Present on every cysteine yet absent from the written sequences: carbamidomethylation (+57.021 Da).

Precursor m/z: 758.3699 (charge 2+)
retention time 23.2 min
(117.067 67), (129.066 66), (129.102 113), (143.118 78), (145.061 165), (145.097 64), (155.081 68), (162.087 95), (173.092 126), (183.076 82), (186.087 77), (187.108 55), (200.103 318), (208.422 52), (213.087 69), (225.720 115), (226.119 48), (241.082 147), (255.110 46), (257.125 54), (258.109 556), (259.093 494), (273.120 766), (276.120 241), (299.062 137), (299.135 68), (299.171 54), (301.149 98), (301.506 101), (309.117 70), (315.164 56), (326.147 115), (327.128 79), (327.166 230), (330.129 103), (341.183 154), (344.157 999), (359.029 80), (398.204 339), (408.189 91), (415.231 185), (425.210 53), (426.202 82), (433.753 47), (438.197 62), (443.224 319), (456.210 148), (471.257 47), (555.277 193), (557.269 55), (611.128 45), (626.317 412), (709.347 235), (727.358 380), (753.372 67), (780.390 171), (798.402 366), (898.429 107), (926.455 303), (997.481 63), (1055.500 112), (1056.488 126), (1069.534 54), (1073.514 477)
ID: SGQAVPDKDVATAQE
Match probability: 0.99
Other contenders: none
Modified residues: none | Molecular formula: C62H102N18O26 | Mass error: +2.6 ppm | Cleavages seen: 6 of 14 | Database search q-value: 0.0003 | Source protein: Mycothiol system anti-sigma-R factor (rsrA, A0ABY6IBC2) | Order not shown by the fragments: S1-G2, P6-D9, V10-A13, Q14-E15
Identified fragments:
  117.067 a2
  145.061 b2
  145.097 internal-AT-CO
  155.081 internal-AT-H2O
  173.092 internal-AT
  186.087 internal-GQ
  200.103 internal-QA
  213.087 internal-PD
  255.110 b3-H2O
  257.125 internal-GQA
  258.109 y2-H2O
  259.093 y2-NH3
  273.120 b3
  276.120 y2
  299.171 internal-QAV
  301.149 internal-TAQ
  326.147 b4-H2O
  327.128 b4-NH3
  330.129 y3-NH3
  341.183 internal-PDK
  344.157 b4
  415.231 a5
  425.210 b5-H2O
  426.202 b5-NH3
  443.224 b5
  456.210 internal-PDKD
  555.277 internal-PDKDV
  626.317 internal-PDKDVA
  898.429 b9
  1055.500 y10-H2O
  1056.488 y10-NH3
  1073.514 y10

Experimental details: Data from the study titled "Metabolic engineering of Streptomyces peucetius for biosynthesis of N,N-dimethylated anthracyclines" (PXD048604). Sampled organism(s): Streptomyces peucetius subsp. caesius. enzyme=trypsin. The spectra come from Q Exactive HF, and fragmentation was by HCD.